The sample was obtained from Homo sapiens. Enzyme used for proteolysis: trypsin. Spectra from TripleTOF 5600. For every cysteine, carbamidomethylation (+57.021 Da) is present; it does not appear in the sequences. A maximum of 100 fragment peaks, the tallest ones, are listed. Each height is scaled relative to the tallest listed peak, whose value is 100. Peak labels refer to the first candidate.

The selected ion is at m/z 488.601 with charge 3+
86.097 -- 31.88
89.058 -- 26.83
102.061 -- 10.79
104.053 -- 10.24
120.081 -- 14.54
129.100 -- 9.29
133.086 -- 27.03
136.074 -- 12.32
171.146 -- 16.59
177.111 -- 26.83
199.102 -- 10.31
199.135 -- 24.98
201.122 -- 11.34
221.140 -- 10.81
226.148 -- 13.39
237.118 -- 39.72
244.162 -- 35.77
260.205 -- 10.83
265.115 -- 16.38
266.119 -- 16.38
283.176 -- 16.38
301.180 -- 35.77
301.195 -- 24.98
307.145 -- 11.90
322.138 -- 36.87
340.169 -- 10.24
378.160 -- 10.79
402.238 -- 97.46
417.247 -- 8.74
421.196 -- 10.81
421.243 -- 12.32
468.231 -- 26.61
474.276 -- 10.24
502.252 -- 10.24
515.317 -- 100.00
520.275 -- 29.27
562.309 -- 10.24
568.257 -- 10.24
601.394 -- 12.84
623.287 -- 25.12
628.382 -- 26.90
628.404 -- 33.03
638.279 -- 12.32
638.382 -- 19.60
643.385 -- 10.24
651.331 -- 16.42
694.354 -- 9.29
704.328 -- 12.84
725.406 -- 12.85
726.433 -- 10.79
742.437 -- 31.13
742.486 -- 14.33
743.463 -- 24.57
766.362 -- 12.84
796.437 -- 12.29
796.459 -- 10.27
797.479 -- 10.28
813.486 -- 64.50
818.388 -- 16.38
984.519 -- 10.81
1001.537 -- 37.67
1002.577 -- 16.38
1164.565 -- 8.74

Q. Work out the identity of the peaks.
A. 86.10 imm. L/I | 104.05 imm. M | 136.07 imm. Y | 171.15 a2 | 201.12 int VT | 244.16 y2 | 265.12 int TY | 283.18 y3-H2O | 322.14 int TYG | 402.24 y4 | 515.32 y5 | 520.28 b5 | 628.40 y6 | 725.41 y7-NH3 | 742.44 y7 | 796.46 y8-NH3 | 813.49 y8 | 818.39 b8-H2O | 984.52 y10-NH3 | 1001.54 y10

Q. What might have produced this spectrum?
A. VVTYGMANLLTGPK [secure, 99%]

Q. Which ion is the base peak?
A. The ion at m/z 515.317 is y5, corresponding to the last 5 residues (LTGPK), charge 1+.